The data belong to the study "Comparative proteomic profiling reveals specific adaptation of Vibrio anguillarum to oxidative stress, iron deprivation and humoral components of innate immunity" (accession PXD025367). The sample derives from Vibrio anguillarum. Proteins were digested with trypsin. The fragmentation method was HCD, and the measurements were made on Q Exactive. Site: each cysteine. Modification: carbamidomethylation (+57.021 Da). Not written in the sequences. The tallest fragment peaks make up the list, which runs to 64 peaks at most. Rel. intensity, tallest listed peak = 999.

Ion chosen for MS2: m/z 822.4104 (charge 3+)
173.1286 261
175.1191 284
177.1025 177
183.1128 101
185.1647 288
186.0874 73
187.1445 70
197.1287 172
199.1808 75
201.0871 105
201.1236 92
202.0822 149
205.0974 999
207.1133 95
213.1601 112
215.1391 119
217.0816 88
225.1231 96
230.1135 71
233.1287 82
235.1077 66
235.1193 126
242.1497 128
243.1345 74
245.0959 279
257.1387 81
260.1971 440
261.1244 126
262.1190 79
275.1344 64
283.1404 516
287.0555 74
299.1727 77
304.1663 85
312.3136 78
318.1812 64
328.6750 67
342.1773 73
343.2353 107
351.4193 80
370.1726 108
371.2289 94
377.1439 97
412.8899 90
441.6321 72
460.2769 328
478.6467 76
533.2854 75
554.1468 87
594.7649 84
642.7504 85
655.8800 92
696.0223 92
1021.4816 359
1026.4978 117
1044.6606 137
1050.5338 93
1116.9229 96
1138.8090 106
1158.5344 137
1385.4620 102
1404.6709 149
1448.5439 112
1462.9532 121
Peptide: FGLPANSLNFVFHGGSGSSEAEIK (90%)
Modified residues: none; Calculated mass: 2464.2023 Da; Mass error: +2.9 ppm; Explained intensity: 39%; Backbone bonds with an ion: 7 of 23; From protein: Fructose-bisphosphate aldolase (fbaA, A0A191W1B9); Protein's organism: Vibrio anguillarum; Measured neutral mass: 2464.209 Da
Peak labels: 260.1971 -> y2; 460.2769 -> y4; 1021.4816 -> y11; 1158.5344 -> y12; 1404.6709 -> y14; 205.0974 -> b2; 318.1812 -> b3; 371.2289 -> y3-H2O; 177.1025 -> a2; 202.0822 -> int(GGS); 283.1404 -> int(PAN); 370.1726 -> int(PANS)